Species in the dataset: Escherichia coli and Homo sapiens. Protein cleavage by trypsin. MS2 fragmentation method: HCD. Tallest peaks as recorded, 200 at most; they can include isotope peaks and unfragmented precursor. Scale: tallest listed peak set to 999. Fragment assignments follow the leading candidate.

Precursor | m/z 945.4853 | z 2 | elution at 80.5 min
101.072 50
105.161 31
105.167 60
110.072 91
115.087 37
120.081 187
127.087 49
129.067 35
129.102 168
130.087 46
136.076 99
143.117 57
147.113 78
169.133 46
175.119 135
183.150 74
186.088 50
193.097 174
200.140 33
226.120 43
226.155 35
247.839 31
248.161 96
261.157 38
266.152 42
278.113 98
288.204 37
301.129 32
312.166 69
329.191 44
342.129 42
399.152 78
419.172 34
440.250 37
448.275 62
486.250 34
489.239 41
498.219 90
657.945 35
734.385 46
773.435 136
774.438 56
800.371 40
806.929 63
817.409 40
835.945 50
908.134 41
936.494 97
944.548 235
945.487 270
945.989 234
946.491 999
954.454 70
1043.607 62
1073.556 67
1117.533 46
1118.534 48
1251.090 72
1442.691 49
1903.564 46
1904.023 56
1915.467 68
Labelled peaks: imm(H) (110.072), y1-H2O (129.102), y1-NH3 (130.087), imm(Y) (136.076), y1 (147.113), a1 (193.097), y2 (248.161), b2 (278.113), y4 (448.275), y7 (773.435), y7 iso1 (774.438), y14^2 (806.929), b7 (817.409), y8 (936.494), prec^2 (945.487), prec^2 iso1 (945.989), b8 (954.454), y9 (1073.556), b9 (1117.533), b9 iso1 (1118.534), b12 (1442.691)
Top hit: [Carbamidomethyl]-YGPLSELHYPIDSLTK, very low
Neutral mass: 1888.956 Da